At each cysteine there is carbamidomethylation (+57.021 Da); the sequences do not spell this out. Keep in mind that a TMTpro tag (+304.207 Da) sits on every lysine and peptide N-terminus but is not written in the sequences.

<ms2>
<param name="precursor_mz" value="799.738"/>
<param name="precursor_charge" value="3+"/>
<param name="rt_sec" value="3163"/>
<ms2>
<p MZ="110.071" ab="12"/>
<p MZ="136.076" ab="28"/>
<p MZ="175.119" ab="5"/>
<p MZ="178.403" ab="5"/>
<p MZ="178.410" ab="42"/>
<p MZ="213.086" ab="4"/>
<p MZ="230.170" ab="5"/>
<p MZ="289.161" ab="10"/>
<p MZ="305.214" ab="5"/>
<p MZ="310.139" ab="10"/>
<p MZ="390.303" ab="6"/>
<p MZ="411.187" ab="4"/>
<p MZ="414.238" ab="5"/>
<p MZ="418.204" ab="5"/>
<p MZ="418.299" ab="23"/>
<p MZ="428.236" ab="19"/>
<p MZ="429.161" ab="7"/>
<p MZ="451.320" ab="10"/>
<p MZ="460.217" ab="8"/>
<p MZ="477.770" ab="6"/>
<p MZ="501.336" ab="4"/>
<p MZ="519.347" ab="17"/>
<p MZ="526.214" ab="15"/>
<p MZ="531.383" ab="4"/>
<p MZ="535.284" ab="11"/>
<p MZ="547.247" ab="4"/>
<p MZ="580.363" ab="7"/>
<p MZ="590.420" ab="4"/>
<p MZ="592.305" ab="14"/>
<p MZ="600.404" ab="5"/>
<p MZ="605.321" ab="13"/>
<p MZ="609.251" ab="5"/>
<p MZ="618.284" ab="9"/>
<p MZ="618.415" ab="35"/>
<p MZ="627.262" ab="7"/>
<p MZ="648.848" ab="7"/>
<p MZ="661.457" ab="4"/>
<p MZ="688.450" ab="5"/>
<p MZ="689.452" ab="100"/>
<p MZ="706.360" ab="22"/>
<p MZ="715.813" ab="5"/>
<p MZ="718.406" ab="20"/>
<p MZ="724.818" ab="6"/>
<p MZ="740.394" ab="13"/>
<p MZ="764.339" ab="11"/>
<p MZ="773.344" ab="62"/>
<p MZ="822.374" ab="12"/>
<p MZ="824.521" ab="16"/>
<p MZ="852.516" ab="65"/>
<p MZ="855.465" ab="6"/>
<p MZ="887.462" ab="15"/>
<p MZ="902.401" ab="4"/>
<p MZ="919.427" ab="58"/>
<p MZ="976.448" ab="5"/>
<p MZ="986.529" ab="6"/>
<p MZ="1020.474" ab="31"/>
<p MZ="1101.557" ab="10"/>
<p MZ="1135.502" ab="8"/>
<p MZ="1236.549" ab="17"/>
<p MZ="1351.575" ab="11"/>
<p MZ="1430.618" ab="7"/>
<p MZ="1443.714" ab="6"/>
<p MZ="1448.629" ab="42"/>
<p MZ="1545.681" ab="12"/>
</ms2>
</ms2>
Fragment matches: y1 +R = 175.12 | y2 +N = 289.16 | y3 +E = 418.20 | y4 +E = 547.25 | y5 +A = 618.28 | y7 +GF = 822.37 | y8 +P = 919.43 | y8++ = 460.22 | y9 +T = 1020.47 | y10 +D = 1135.50 | y11 +T = 1236.55 | y12 +D = 1351.58 | y13 +P = 1448.63 | y13++ = 724.82 | y14 +P = 1545.68 | y14++ = 773.34 | b1 +I = 418.30 | b2 +T = 519.35 | b3 +V = 618.42 | b4 +A = 689.45 | b5 +Y = 852.52 | y8-NH3 = 902.40 | y13-H2O = 1430.62 | y13-H2O++ = 715.81 | y14-H2O++ = 764.34 | b2-H2O = 501.34 | b3-H2O = 600.40 | a1 = 390.30 | a3 = 590.42 | a4 = 661.46 | a5 = 824.52 | internal PD = 213.09 | internal PPD = 310.14 | internal PPDT = 411.19 | internal PDTD = 429.16 | internal PPDTD = 526.21 | internal PPDTDT = 627.26 | Imm-Y = 136.08 | whole tag = 305.21
Match: ITVAYPPDTDTPGFAEENR (99%)
Calculated monoisotopic mass: 2396.1821 Da
Intensity explained: 72%
Bonds covered: 17 of 18
Protein: 3-ketodihydrosphingosine reductase (KDSR, Q06136)
Residues: 211-229
Organism: Homo sapiens
Precursor neutral mass: 2396.192 Da
Order not fixed by the main ion series: G13-F14

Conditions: The sample originates from Homo sapiens. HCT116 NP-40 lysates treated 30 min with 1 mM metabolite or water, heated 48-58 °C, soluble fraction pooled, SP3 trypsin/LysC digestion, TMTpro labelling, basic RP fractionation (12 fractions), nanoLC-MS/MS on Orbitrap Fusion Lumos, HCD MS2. Sample details: strain: HCT116; material: cell lysate; extract: soluble fraction after 48-58 °C heat gradient; multiplexed treatments: water control, O-acetyl-ADP-ribose, ADP-ribose, nicotinamide, NAD, AMP (1 mM each). Protease: trypsin. Instrument and fragmentation method: Orbitrap Fusion Lumos, HCD.